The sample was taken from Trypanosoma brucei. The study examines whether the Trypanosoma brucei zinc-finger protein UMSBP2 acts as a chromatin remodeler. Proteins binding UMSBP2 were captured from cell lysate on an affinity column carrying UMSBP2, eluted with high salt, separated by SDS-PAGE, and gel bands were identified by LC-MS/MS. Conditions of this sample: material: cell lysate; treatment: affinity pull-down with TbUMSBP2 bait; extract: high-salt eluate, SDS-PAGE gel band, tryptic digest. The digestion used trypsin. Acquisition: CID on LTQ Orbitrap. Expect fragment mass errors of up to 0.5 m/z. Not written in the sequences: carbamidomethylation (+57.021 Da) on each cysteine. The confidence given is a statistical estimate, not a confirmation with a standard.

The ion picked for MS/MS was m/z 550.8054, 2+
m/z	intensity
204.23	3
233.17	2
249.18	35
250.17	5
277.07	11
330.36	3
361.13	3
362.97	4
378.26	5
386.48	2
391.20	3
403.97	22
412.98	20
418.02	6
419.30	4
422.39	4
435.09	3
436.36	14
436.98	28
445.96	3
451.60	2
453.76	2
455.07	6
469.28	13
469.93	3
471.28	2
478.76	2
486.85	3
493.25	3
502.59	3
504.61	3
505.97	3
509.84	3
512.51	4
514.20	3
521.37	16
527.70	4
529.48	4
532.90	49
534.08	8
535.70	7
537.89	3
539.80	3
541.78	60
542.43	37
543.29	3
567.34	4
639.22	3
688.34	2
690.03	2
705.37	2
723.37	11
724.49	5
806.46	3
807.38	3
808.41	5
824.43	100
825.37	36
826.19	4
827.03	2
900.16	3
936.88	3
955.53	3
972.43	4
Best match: YLTSDVFKK
Certainty: 99%
Error: +4.4 ppm
Bond coverage: 5 of 8
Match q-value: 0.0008
Protein's organism: Trypanosoma brucei
Order not fixed by the main ion series: S4-D5, F7-K9
Annotated peaks: [(249.18, "a2"), (277.07, "b2"), (378.26, "b3"), (412.98, "y7^2+"), (422.39, "y3"), (469.28, "y8^2+"), (521.37, "y4"), (541.78, "precursor-H2O^2+"), (705.37, "y6-H2O"), (723.37, "y6"), (724.49, "y6 iso1"), (806.46, "y7-H2O"), (808.41, "b7-H2O"), (824.43, "y7"), (825.37, "y7 iso1")]